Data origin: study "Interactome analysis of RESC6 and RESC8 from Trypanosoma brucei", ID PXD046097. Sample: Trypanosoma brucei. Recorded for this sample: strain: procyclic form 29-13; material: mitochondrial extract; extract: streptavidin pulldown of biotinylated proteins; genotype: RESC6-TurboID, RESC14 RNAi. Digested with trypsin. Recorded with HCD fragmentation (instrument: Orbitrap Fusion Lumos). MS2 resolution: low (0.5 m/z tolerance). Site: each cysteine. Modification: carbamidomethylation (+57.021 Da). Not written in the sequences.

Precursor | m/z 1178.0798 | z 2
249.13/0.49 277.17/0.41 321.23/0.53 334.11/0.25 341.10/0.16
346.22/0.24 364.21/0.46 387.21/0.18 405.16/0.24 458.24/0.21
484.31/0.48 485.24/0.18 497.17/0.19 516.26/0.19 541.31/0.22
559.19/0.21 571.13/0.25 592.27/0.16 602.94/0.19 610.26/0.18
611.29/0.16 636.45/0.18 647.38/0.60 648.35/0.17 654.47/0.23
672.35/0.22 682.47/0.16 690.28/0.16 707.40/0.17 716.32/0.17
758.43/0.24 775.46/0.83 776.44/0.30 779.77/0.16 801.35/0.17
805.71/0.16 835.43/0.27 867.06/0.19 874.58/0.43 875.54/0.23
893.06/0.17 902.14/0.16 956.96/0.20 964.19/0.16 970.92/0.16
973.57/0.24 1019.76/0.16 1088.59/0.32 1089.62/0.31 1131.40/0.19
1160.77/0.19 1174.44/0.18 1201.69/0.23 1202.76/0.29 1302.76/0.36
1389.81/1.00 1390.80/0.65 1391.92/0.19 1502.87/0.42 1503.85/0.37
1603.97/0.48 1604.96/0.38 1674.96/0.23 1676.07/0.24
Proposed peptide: LYSMDAATLSTLDVVQYYSSK
How sure: 99%
Close rivals: none in contention
PTMs: none
Molecular formula: C105H163N23O36S
Calculated mass: 2354.1352 Da
Error: +4.2 ppm
Bonds covered: 16 of 20
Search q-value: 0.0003
Protein match: Kinteoplast poly(A) polymerase complex 1 subunit (Tb11.01.7510, Q381K1)
Species: Trypanosoma brucei
Measured neutral mass: 2354.145 Da
Peak annotations:
249.13/0.49[a2] 277.17/0.41[b2] 321.23/0.53[y3] 334.11/0.25[unassigned] 341.10/0.16[unassigned]
346.22/0.24[b3-18] 364.21/0.46[b3] 387.21/0.18[unassigned] 405.16/0.24[unassigned] 458.24/0.21[unassigned]
484.31/0.48[y4] 485.24/0.18[y4 M+1] 497.17/0.19[unassigned] 516.26/0.19[unassigned] 541.31/0.22[unassigned]
559.19/0.21[unassigned] 571.13/0.25[unassigned] 592.27/0.16[b5-18] 602.94/0.19[unassigned] 610.26/0.18[b5]
611.29/0.16[unassigned] 636.45/0.18[unassigned] 647.38/0.60[y5] 648.35/0.17[y5 M+1] 654.47/0.23[unassigned]
672.35/0.22[unassigned] 682.47/0.16[unassigned] 690.28/0.16[unassigned] 707.40/0.17[unassigned] 716.32/0.17[unassigned]
758.43/0.24[y6-17] 775.46/0.83[y6] 776.44/0.30[y6 M+1] 779.77/0.16[unassigned] 801.35/0.17[unassigned]
805.71/0.16[unassigned] 835.43/0.27[b8-18] 867.06/0.19[unassigned] 874.58/0.43[y7] 875.54/0.23[y7 M+1]
893.06/0.17[unassigned] 902.14/0.16[unassigned] 956.96/0.20[unassigned] 964.19/0.16[unassigned] 970.92/0.16[unassigned]
973.57/0.24[y8] 1019.76/0.16[unassigned] 1088.59/0.32[y9] 1089.62/0.31[unassigned] 1131.40/0.19[unassigned]
1160.77/0.19[unassigned] 1174.44/0.18[unassigned] 1201.69/0.23[y10] 1202.76/0.29[unassigned] 1302.76/0.36[y11]
1389.81/1.00[y12] 1390.80/0.65[y12 M+1] 1391.92/0.19[unassigned] 1502.87/0.42[y13] 1503.85/0.37[y13 M+1]
1603.97/0.48[y14] 1604.96/0.38[y14 M+1] 1674.96/0.23[y15] 1676.07/0.24[y15 M+1]